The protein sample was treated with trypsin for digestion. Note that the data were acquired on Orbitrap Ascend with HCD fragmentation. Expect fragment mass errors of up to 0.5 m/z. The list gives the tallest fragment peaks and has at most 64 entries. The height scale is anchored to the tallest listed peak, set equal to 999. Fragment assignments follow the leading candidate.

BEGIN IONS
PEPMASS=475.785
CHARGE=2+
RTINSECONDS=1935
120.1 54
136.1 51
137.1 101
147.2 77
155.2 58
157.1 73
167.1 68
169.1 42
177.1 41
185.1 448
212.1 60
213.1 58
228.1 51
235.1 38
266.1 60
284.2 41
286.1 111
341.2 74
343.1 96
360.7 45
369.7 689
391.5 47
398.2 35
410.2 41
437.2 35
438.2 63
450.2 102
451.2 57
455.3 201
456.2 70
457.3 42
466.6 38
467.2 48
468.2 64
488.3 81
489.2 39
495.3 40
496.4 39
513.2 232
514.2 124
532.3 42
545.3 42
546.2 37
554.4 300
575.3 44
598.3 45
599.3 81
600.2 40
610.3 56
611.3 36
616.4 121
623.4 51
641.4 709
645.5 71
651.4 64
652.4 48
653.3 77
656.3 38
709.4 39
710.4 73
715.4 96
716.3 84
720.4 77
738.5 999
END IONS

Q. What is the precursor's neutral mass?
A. The calculation (m/z − 1.00728) × 2 returns 949.555 Da.

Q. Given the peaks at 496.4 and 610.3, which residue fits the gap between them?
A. Gap 113.9: asparagine (N), residue mass 114.0.

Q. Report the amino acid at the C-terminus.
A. Residue: arginine (R).

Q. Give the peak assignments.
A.
mz,ion
284.2,y_2
341.2,y_3
455.3,y_4
554.4,y_5
641.4,y_6
738.5,y_7
369.7,y_7++
496.4,b_5
610.3,b_6
623.4,y_6-H2O
185.1,y_1 or a_2
456.2,y_4 isotope

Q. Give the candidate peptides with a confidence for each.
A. LVPSVNGVR(+10) (secure, 99%)

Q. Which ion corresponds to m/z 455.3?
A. Peak at m/z 455.3, assigned y_4: the last 4 residues (NGVR), charge 1+.